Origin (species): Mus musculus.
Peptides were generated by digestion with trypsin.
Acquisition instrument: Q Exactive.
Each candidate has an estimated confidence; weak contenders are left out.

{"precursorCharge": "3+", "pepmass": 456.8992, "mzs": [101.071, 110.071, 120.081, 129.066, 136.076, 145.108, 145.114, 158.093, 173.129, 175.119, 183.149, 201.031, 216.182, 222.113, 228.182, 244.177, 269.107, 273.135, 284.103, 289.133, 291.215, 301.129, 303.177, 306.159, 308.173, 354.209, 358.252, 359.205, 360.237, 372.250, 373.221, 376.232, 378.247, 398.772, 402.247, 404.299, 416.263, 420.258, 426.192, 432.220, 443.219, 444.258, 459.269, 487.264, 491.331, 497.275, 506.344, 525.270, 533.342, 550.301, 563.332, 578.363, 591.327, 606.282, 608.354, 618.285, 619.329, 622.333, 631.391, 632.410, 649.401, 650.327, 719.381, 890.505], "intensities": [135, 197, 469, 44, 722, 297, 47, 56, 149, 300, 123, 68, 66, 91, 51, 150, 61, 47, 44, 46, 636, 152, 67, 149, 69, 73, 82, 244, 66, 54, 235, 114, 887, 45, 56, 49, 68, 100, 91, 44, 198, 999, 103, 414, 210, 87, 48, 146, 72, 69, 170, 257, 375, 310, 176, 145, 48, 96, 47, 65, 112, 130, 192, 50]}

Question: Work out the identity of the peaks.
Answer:
mz,ion
175.12,y1+ +R
306.16,y2+ +M
443.22,y3+ +H
222.11,y3++
606.28,y4+ +Y
244.18,b1+ +(+144.10)-V
359.21,b2+ +D
487.26,b3+ +Q
650.33,b4+ +Y
158.09,y1-NH3+
289.13,y2-NH3+
426.19,y3-NH3+
216.18,a1+
459.27,a3+
622.33,a4+
101.07,immonium Q
110.07,immonium H
136.08,immonium Y
145.11,whole tag

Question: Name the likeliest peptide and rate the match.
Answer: (+144.10)-VDQYLYHMR, very strong, 99%

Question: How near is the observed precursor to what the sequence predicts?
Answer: The calculated m/z comes out at 456.8999, for an error of -1.5 ppm.

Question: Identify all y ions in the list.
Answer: y1, y2, y3 and y4.

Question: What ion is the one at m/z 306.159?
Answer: m/z 306.159 corresponds to y2+, i.e. the last 2 residues (MR), charge 1+.